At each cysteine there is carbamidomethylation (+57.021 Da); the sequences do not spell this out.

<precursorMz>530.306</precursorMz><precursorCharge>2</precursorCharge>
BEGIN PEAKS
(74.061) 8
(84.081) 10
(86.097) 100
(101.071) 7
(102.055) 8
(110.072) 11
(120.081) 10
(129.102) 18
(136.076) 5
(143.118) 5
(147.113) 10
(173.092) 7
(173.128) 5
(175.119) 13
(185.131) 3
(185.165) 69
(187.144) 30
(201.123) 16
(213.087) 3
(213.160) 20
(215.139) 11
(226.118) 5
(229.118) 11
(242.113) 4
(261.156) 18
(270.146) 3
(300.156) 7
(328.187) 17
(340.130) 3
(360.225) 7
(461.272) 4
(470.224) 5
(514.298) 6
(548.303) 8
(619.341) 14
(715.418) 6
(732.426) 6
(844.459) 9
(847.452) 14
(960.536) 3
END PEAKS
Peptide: VLDIASTVNK
Confidence: firm, 99%
Mods: none
Intensity explained: 71%
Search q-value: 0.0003
Residues whose order the peaks leave open: none
Annotated peaks: T immonium 74.061, K-NH3 immonium 84.081, L/I immonium 86.097, y1-H2O 129.102, y1 147.113, internal-TV-CO 173.128, internal-IA 185.131, a2 185.165, internal-TV 201.123, b2 213.160, internal-LD 229.118, y2 261.156, internal-DIA 300.156, b3 328.187, y3 360.225, y4 461.272, y5 548.303, y6 619.341, y7 732.426, y8 847.452, y9 960.536

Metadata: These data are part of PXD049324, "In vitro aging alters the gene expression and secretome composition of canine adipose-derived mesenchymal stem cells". The material is from Canis lupus familiaris. Experimental condition: strain: adipose-derived mesenchymal stem cells; material: secretome (conditioned culture medium); health: healthy donor; medium: serum-free DMEM low glucose, 48 h; extract: TCA/deoxycholate protein precipitation, trypsin digest. Protease: trypsin. Spectra from Q Exactive Plus.